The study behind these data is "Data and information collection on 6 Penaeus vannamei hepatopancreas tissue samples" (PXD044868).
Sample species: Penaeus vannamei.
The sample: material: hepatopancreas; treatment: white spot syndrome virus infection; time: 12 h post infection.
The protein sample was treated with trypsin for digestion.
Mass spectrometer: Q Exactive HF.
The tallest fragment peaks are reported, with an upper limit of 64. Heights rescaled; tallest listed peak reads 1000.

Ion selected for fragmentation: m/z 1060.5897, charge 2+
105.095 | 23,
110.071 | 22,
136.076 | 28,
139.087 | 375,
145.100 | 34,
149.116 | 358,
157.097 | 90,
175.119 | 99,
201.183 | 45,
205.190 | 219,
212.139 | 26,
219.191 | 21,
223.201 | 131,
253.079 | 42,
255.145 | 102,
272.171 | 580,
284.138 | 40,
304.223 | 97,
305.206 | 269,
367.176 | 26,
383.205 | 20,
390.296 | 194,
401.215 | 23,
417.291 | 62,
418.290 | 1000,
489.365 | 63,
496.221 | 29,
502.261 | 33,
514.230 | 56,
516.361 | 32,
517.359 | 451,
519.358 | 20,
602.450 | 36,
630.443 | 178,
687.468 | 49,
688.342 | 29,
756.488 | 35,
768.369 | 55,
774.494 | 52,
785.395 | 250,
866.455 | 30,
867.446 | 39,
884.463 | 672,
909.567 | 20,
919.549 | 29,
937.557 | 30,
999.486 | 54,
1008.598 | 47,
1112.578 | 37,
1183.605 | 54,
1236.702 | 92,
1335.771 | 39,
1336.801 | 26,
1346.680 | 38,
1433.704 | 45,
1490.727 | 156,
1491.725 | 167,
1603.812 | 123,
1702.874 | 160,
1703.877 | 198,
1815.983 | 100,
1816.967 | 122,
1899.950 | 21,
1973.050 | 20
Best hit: [iTRAQ8plex]-IVLGSYALDVPWTEPR
Estimated probability: 0.75
Other candidates: none of these (prob. 0.25)
Observed mass: 2119.165 Da
Ions assigned: 136.076 = imm(Y), 175.119 = y1, 255.145 = y2-NH3, 272.171 = y2, 284.138 = PW internal, 383.205 = y3-H2O, 390.296 = a1, 401.215 = y3, 418.290 = b1, 489.365 = a2, 502.261 = y4, 514.230 = PWTE internal, 517.359 = b2, 602.450 = a3, 630.443 = b3, 687.468 = b4, 688.342 = y5, 756.488 = b5-H2O, 768.369 = y6-NH3, 774.494 = b5, 785.395 = y6, 866.455 = y7-H2O, 867.446 = y7-NH3, 884.463 = y7, 909.567 = a6, 919.549 = b6-H2O, 937.557 = b6, 999.486 = y8, 1008.598 = b7, 1112.578 = y9, 1183.605 = y10, 1236.702 = b9, 1335.771 = b10, 1346.680 = y11, 1433.704 = y12, 1490.727 = y13, 1491.725 = y13 isotope, 1603.812 = y14, 1702.874 = y15, 1703.877 = y15 isotope